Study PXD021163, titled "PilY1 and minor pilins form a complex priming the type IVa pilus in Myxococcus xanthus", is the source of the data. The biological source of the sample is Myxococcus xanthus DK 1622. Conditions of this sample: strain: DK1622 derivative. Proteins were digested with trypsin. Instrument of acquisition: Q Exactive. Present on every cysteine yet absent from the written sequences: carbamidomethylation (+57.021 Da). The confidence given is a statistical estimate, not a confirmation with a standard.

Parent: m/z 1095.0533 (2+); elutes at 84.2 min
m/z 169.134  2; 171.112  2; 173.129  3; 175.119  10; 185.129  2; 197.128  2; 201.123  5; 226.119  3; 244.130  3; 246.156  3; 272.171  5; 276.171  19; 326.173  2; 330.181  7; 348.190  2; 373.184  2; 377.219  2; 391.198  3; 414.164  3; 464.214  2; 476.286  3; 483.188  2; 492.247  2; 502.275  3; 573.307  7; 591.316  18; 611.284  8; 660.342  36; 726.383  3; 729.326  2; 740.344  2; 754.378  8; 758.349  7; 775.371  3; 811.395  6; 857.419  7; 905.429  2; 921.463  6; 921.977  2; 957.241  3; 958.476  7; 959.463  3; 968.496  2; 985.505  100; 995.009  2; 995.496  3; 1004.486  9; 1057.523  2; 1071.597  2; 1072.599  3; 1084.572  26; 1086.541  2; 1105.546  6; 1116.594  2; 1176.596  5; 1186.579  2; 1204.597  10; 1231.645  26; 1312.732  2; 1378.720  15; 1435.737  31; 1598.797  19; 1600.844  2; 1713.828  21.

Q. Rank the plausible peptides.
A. VTFKDYGFFVPLDSAGAQAR
Posterior probability: 0.99
Also possible: none

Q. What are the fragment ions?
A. 169.134 int. VP-CO | 173.129 a2 | 175.119 y1 | 197.128 int. VP | 201.123 b2 | 244.130 int. KD | 246.156 y2 | 276.171 int. FK | 326.173 int. PLD | 330.181 b3-H2O | 348.190 b3 | 377.219 int. TFK | 391.198 int. FKD | 464.214 int. KDYG | 476.286 b4 | 483.188 int. DYGF | 492.247 int. TFKD | 502.275 y5 | 573.307 y6 | 591.316 b5 | 660.342 y7 | 726.383 a6 | 754.378 b6 | 758.349 y8-NH3 | 775.371 y8 | 811.395 b7 | 857.419 y16^2 | 921.463 y17^2 | 958.476 b8 | 985.505 y10 | 995.009 y18^2 | 1084.572 y11 | 1086.541 prec-NH3^2 | 1105.546 b9 | 1186.579 b10-H2O | 1204.597 b10 | 1231.645 y12 | 1378.720 y13 | 1435.737 y14 | 1598.797 y15 | 1713.828 y16

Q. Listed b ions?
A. b2, b3, b4, b5, b6, b7, b8, b9 and b10.

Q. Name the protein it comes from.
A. DUF4920 domain-containing protein (MXAN_1455, Q1DCB1), residues 154 to 173.

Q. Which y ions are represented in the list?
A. y1, y2, y5, y6, y7, y8, y10, y11, y12, y13, y14, y15, y16, y17 and y18.